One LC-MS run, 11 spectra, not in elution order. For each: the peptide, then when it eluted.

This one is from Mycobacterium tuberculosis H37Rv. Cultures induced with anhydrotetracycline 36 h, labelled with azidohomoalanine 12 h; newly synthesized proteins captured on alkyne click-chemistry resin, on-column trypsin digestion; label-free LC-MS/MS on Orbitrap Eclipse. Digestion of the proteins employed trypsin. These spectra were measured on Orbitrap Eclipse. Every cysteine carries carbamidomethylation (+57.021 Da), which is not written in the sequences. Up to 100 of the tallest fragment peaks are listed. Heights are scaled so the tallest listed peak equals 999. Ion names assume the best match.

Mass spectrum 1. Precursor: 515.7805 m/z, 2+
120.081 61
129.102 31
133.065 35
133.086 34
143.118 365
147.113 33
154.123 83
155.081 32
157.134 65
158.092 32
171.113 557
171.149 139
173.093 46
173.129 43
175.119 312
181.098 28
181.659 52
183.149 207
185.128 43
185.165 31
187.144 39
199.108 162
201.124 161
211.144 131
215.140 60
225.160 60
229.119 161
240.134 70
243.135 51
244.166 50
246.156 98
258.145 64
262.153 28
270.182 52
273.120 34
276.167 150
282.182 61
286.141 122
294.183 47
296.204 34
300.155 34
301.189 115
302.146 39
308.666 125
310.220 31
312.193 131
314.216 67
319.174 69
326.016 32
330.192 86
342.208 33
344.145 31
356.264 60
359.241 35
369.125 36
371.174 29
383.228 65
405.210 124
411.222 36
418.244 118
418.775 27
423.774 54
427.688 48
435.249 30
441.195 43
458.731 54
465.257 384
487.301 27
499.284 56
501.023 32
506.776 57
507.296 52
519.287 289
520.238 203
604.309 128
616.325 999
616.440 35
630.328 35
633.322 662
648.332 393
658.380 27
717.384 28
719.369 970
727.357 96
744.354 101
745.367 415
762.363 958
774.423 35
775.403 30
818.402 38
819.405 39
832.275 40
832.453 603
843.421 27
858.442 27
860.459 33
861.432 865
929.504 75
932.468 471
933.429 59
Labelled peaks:
  158.092 y1-NH3
  171.113 a2
  175.119 y1
  181.098 b2-H2O
  199.108 b2
  240.134 int. TVG-H2O
  258.145 int. TVG
  262.153 y2
  282.182 int. PLA
  294.183 b3-H2O
  302.146 y3-NH3
  312.193 b3
  319.174 y3
  383.228 b4
  411.222 int. PLAE
  418.244 y4
  465.257 y9++
  506.776 precursor-H2O++
  519.287 y5
  630.328 y6-H2O
  648.332 y6
  719.369 y7
  832.453 y8
  929.504 y9
Rank 1: TPLAETVGSR
Estimated probability: 0.99
Probably mixed in: VAVELDETR [z=2] - b3 270.182, y2 276.167, y3 405.210, y4 520.238, y5 633.322, y6 762.363, y7 861.432, y8 932.468
Elution time: 105.1 minutes

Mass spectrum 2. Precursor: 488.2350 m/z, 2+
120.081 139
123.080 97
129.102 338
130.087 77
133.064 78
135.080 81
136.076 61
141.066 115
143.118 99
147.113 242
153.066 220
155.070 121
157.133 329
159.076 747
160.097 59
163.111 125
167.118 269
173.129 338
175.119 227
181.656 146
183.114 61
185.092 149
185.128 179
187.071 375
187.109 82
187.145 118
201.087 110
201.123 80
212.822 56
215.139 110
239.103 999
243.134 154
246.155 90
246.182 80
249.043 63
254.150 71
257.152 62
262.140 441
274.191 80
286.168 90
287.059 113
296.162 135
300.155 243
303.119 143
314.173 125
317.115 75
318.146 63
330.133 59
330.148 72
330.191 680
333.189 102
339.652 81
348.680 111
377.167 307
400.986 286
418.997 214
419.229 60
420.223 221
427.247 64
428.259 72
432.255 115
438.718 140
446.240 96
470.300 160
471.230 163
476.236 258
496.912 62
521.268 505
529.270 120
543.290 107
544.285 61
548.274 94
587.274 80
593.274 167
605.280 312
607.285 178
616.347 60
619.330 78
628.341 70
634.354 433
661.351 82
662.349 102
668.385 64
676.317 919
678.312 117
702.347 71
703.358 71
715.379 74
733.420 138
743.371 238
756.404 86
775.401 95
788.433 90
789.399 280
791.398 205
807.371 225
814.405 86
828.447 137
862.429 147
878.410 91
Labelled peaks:
  129.102 y1-H2O
  130.087 y1-NH3
  147.113 y1
  159.076 a2
  187.071 b2
  262.140 y2
  296.162 int. LAE-H2O
  300.155 b3
  314.173 int. LAE
  330.148 y6-NH3++
  377.167 y3
  476.236 y4
  605.280 y5
  676.317 y6
  789.399 y7
Rank 1: DALAEVDDK
Estimated probability: 0.99
Elution time: 95.2 minutes

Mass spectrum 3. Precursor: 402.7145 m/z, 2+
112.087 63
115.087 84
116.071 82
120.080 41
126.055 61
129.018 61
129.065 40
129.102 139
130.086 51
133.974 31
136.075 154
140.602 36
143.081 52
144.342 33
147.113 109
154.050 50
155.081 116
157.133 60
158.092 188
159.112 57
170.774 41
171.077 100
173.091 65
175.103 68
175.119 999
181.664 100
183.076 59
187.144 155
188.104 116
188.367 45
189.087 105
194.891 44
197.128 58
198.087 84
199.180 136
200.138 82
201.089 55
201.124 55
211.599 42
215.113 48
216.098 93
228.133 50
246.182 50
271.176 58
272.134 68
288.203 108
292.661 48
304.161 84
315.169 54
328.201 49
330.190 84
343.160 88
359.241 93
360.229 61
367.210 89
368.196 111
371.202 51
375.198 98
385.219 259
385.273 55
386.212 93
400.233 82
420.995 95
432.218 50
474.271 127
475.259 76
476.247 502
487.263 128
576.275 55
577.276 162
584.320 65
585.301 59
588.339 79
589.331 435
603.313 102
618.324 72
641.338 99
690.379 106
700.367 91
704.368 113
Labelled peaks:
  112.087 imm(R-NH3)
  158.092 y1-NH3
  175.119 y1
  188.104 a2
  198.087 b2-H2O
  216.098 b2
  304.161 y2
  375.198 y3
  476.247 y4
  589.331 y5
  690.379 y6
Rank 1: NTLTAER
Estimated probability: 0.99
Elution time: 80.6 minutes

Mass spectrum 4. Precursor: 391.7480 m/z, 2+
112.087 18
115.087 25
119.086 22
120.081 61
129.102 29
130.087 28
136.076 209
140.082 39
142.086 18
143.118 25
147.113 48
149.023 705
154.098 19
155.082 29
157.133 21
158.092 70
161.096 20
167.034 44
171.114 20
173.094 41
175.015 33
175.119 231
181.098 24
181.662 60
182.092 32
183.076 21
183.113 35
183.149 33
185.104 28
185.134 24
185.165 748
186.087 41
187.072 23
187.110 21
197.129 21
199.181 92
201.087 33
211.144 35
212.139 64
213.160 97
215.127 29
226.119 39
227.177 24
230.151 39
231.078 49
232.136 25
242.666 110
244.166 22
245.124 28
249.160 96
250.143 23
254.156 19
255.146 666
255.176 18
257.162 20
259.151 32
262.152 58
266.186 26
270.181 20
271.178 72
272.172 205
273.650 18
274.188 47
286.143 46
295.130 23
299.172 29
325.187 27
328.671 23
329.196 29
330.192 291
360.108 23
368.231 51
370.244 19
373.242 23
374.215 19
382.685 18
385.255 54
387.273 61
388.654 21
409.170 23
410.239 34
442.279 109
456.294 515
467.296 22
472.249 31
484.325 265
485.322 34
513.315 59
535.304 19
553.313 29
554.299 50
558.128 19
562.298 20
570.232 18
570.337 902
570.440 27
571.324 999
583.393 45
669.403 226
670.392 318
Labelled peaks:
  112.087 imm(R-NH3)
  158.092 y1-NH3
  175.119 y1
  185.165 a2
  186.087 int. GAG
  213.160 b2
  255.146 y2-NH3
  257.162 y5++
  270.181 b3
  272.172 y2
  299.172 int. GAGL
  368.231 y3-NH3
  385.255 y3
  442.279 y4
  513.315 y5
  553.313 y6-NH3
  570.337 y6
  669.403 y7
Rank 1: IVGAGLPR
Estimated probability: 0.99
Elution time: 122.0 minutes

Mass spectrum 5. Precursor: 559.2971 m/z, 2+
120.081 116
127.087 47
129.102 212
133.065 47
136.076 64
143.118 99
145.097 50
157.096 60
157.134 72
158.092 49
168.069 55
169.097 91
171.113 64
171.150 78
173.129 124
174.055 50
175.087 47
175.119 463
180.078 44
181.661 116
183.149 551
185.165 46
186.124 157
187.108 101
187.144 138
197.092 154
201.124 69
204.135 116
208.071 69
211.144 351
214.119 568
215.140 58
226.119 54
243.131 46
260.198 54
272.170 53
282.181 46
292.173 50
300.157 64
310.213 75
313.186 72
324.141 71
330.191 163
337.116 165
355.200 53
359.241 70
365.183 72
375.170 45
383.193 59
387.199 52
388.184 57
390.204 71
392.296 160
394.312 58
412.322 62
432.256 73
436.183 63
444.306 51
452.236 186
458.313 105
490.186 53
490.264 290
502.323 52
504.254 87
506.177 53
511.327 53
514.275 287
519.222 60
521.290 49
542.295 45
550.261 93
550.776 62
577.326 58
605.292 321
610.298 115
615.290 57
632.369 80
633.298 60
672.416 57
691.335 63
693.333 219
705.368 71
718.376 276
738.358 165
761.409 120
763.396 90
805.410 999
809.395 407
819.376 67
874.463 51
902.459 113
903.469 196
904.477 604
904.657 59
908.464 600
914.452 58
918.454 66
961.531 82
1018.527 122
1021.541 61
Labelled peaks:
  158.092 y1-NH3
  175.119 y1
  186.124 a2
  197.092 b2-NH3
  214.119 b2
  313.186 b3
  383.193 b4-NH3
  490.264 y4
  605.292 y5
  718.376 y6
  805.410 y7
  904.477 y8
  1018.527 y9
Rank 1: VNVSLDSIDR
Estimated probability: 0.99
Elution time: 116.8 minutes

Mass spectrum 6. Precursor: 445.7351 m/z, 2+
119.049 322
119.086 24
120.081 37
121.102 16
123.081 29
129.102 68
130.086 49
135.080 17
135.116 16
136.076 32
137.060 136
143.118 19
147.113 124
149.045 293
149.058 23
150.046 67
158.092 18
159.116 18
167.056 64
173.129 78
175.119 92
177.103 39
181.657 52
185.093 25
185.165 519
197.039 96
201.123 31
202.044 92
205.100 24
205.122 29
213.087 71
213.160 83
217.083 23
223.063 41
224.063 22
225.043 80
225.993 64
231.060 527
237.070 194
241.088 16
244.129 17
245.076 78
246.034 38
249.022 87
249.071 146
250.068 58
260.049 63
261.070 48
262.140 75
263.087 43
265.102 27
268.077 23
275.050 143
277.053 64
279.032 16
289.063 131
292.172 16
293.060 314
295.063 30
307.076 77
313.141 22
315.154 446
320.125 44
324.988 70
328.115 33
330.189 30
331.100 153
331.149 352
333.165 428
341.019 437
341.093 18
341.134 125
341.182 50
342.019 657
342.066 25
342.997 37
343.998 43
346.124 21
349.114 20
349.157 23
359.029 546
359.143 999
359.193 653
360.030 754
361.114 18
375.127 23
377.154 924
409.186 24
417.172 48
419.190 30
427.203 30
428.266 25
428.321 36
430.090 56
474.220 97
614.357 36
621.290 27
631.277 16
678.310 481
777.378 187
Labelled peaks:
  120.081 imm(F)
  129.102 y1-H2O
  130.086 y1-NH3
  147.113 y1
  185.165 a2
  213.160 b2
  244.129 y2-H2O
  262.140 y2
  320.125 int. GFD
  328.115 int. DPD
  331.149 y6-NH3++
  341.182 y3-H2O
  359.193 y3
  419.190 int. VGFD
  474.220 y4
  621.290 y5
  678.310 y6
  777.378 y7
Rank 1: IVGFDPDK
Estimated probability: 0.99
Elution time: 125.3 minutes

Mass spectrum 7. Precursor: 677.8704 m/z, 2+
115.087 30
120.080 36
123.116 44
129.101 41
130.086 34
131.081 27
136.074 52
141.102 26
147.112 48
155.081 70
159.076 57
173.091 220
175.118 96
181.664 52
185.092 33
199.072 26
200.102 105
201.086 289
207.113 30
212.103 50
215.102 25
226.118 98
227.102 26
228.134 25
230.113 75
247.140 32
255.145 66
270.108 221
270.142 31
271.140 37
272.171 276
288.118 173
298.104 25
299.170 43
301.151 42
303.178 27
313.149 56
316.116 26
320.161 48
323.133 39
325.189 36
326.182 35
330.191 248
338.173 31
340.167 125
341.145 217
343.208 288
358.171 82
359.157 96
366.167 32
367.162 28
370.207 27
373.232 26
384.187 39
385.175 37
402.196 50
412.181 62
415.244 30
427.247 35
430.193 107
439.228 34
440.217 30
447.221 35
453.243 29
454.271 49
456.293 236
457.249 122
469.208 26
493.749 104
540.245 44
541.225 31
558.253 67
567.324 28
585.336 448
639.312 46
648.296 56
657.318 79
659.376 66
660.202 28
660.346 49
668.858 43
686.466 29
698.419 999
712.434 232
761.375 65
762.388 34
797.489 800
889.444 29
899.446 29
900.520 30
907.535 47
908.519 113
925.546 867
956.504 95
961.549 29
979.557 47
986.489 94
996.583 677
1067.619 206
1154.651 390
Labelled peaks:
  131.081 int. SA-CO
  159.076 int. SA
  173.091 a2
  175.118 y1
  200.102 int. AQ
  201.086 b2
  212.103 int. SAA-H2O
  228.134 int. QV
  230.113 int. SAA
  255.145 y2-NH3
  270.108 b3-H2O
  271.140 int. AAQ
  272.171 y2
  288.118 b3
  299.170 int. AQV
  326.182 y3-NH3
  341.145 b4-H2O
  343.208 y3
  358.171 int. SAAQ
  359.157 b4
  370.207 int. AAQV
  402.196 a5
  412.181 b5-H2O
  430.193 b5
  454.271 y8-H2O++
  456.293 y4
  540.245 b6-H2O
  541.225 b6-NH3
  558.253 b6
  567.324 y5-H2O
  585.336 y5
  639.312 b7-H2O
  657.318 b7
  668.858 precursor-H2O++
  698.419 y6
  797.489 y7
  899.446 b9
  907.535 y8-H2O
  908.519 y8-NH3
  925.546 y8
  979.557 y9-NH3
  996.583 y9
  1067.619 y10
  1154.651 y11
Rank 1: AESAAQVIELAPR
Estimated probability: 0.99
Elution time: 124.2 minutes

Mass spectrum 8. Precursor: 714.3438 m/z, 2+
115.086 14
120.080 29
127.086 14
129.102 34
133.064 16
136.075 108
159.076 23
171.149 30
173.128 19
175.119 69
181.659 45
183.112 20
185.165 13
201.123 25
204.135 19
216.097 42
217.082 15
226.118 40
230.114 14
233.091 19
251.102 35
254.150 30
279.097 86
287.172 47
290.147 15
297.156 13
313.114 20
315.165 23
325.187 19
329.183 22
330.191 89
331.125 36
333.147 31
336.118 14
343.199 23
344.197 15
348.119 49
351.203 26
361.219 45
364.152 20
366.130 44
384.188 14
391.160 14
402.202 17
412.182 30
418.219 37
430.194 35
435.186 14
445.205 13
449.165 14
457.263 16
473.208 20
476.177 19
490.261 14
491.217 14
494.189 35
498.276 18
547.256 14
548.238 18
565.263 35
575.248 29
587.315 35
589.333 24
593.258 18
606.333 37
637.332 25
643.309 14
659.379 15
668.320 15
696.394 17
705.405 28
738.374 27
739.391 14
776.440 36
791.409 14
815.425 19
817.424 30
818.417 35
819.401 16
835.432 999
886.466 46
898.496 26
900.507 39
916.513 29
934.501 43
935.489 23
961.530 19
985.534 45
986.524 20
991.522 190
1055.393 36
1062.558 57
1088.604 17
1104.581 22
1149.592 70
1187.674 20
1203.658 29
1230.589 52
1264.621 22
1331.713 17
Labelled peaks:
  120.080 imm(F)
  136.075 imm(Y)
  159.076 int. SA
  175.119 y1
  216.097 int. SAG
  217.082 int. ES
  251.102 a2
  254.150 int. GVP
  279.097 b2
  315.165 int. SAGV
  325.187 int. AGVP
  331.125 int. DSAG
  344.197 y3-NH3
  348.119 b3-H2O
  361.219 y3
  364.152 int. FES
  366.130 b3
  418.219 y7++
  476.177 b5-H2O
  490.261 y4
  494.189 b5
  565.263 a6
  575.248 b6-H2O
  593.258 b6
  637.332 y5
  738.374 y6
  817.424 y7-H2O
  835.432 y7
  934.501 y8
  991.522 y9
  1062.558 y10
  1149.592 y11
  1264.621 y12
Rank 1: YDSAGVPTFESVR
Estimated probability: 0.99
Probably mixed in: LSAAVVAIDGPAGTGK [z=2] - b2 201.123, y2 204.135, b4 343.199, y7 587.315, y9 815.425, y10 886.466, y11 985.534
Elution time: 119.9 minutes

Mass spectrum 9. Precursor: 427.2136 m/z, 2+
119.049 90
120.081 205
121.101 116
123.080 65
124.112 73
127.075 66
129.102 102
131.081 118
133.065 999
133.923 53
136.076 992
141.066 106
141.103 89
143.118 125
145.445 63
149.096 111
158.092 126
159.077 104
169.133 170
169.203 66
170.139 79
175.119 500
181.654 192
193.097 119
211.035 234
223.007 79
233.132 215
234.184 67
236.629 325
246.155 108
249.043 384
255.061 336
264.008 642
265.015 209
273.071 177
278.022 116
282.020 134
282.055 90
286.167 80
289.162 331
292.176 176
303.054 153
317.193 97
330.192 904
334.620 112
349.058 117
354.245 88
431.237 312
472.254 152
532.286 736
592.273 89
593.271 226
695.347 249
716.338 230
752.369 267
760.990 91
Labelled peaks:
  131.081 a2
  136.076 imm(Y)
  141.066 b2-H2O
  158.092 y1-NH3
  159.077 b2
  175.119 y1
  246.155 y2
  317.193 y3
  431.237 y4
  532.286 y5
  695.347 y6
  752.369 y7
Rank 1: TGYTNAAR
Estimated probability: 0.99
Elution time: 74.9 minutes

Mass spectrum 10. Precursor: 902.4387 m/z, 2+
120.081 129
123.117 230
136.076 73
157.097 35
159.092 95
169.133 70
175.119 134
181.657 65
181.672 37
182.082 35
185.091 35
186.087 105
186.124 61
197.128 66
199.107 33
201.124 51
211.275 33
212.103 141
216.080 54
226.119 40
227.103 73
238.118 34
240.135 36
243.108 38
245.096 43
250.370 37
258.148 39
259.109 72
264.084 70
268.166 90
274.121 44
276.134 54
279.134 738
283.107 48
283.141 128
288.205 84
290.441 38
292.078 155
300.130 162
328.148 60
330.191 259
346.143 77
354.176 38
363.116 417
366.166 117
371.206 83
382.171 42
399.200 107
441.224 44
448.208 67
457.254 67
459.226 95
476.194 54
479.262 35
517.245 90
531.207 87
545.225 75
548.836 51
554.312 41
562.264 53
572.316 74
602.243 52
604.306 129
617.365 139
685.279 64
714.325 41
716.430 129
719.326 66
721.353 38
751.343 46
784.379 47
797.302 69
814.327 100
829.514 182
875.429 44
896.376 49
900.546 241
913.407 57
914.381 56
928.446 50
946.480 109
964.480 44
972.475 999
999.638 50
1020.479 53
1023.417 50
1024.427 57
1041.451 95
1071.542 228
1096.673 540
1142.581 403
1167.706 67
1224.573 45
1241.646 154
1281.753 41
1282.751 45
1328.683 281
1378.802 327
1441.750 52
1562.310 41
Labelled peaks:
  175.119 y1
  264.084 a2
  268.166 int. AVP
  292.078 b2
  363.116 b3
  448.208 a4
  476.194 b4
  545.225 b5-H2O
  604.306 y5
  719.326 y6
  875.429 y8
  972.475 y9
  1071.542 y10
  1142.581 y11
  1241.646 y12
  1328.683 y13
Rank 1: CMAISVAVPVGDQTAER
Estimated probability: 0.99
Elution time: 123.8 minutes

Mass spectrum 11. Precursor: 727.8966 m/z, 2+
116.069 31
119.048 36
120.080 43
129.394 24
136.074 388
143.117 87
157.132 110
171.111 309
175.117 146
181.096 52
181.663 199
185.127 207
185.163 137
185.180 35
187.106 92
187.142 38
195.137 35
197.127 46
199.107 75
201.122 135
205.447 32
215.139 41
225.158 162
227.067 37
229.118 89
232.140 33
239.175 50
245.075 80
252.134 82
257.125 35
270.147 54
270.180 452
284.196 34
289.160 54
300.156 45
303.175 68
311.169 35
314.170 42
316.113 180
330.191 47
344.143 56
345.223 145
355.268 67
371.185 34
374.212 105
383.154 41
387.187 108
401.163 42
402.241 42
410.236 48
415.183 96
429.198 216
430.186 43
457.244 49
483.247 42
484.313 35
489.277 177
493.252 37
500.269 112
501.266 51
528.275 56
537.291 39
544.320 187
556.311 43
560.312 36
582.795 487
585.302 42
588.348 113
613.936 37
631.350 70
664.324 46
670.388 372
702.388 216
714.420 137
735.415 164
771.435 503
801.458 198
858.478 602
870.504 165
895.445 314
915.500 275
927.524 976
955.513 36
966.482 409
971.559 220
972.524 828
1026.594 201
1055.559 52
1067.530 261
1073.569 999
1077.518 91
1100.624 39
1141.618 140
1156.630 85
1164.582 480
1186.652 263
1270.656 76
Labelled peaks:
  157.132 a2
  175.117 y1
  185.127 b2
  300.156 int. IDA
  314.170 b3
  316.113 int. AED
  344.143 int. EDV
  345.223 y3
  401.163 int. EDVG
  415.183 int. AEDV
  429.198 b4
  556.311 y5-NH3
  670.388 y6
  771.435 y7
  870.504 y8
  927.524 y9
  1026.594 y10
  1141.618 y11
  1270.656 y12
Rank 1: IAEDVGVTPIDAVR
Estimated probability: 0.99
Probably mixed in: VAVITGGGSGIGLAAGR [z=2] - b2 171.111, y2 232.140, b3 270.180, y3 303.175, y4 374.212, b5 484.313, y6 544.320, y8 714.420, y9 801.458, y10 858.478, y11 915.500, y12 972.524, y13 1073.569, y14 1186.652
Elution time: 124.6 minutes